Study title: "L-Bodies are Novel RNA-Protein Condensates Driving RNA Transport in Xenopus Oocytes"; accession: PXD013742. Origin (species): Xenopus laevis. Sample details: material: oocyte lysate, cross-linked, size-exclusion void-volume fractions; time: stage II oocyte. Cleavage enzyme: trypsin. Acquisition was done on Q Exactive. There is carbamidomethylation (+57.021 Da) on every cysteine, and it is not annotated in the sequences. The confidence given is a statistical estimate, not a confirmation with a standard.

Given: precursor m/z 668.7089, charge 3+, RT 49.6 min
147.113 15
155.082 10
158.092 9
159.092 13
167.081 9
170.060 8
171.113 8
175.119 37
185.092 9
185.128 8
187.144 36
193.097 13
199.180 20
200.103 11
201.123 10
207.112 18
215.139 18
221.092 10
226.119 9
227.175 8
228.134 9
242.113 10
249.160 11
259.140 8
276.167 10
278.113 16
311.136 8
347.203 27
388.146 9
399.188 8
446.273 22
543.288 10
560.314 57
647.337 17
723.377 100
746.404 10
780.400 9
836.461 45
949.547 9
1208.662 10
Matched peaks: y1 +R (175.12), y2 +T (276.17), y3 +A (347.20), y4 +V (446.27), y5 +N (560.31), y6 +Y (723.38), y7 +L (836.46), y8 +L (949.55), y11 +TGT (1208.66), b2 +LG (171.11), y1-NH3 (158.09), y2-NH3 (259.14), y5-NH3 (543.29), internal GP (155.08), internal PS-H2O (167.08), internal PS (185.09), internal TL-CO (187.14), internal LL-CO (199.18), internal VT (201.12), internal TL (215.14), internal LL (227.18), internal GPS (242.11), internal YN (278.11), internal PSVD (399.19)
What it could be: {"LGPSVDKVTGTLLYNVATR": "high, 99%"}
PTMs: none
Molecular formula: C89H150N24O28
Mass error: -0.1 ppm
Share of listed intensity explained: 74%